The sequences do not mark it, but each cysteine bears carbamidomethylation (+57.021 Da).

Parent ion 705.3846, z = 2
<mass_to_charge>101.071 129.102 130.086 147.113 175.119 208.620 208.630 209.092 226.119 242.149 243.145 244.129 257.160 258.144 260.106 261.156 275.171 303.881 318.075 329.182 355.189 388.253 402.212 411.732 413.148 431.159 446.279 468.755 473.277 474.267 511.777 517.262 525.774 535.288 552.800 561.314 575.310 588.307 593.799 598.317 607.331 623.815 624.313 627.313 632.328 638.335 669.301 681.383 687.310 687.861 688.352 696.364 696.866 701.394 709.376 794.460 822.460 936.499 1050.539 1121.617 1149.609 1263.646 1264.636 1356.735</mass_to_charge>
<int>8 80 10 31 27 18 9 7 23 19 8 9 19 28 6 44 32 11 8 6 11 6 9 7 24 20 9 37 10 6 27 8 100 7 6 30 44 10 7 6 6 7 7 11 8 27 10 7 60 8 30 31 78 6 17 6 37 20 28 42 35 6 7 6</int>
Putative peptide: GSTRVHALNNVNK
Match probability: 99%
Theoretical neutral mass: 1408.7535 Da
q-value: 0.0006
Observed mass: 1408.755 Da
Peak identities: 129.10 y1-18 | 130.09 y1-17 | 147.11 y1 | 243.15 y2-18 | 244.13 y2-17 | 261.16 y2 | 355.19 b7^2 | 402.21 b4 | 411.73 b8^2 | 468.76 b9^2 | 474.27 y4 | 517.26 b10-17^2 | 525.77 b10^2 | 575.31 b11^2 | 588.31 y5 | 623.82 b12-17^2 | 624.31 b12-17^2+i | 632.33 b12^2 | 638.34 b6 | 681.38 a7 | 696.87 p-17^2 | 701.39 y6 | 709.38 b7 | 794.46 a8 | 822.46 b8 | 936.50 b9 | 1050.54 b10 | 1121.62 a11 | 1149.61 b11 | 1263.65 b12

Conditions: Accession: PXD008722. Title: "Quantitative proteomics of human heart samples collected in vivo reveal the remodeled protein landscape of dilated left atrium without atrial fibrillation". Sample from Homo sapiens. The sample: material: right atrium biopsy; clinical group: mitral valve regurgitation; fraction: 7. Cleaved with trypsin. Instrument used: Q Exactive. Fragmentation used: HCD.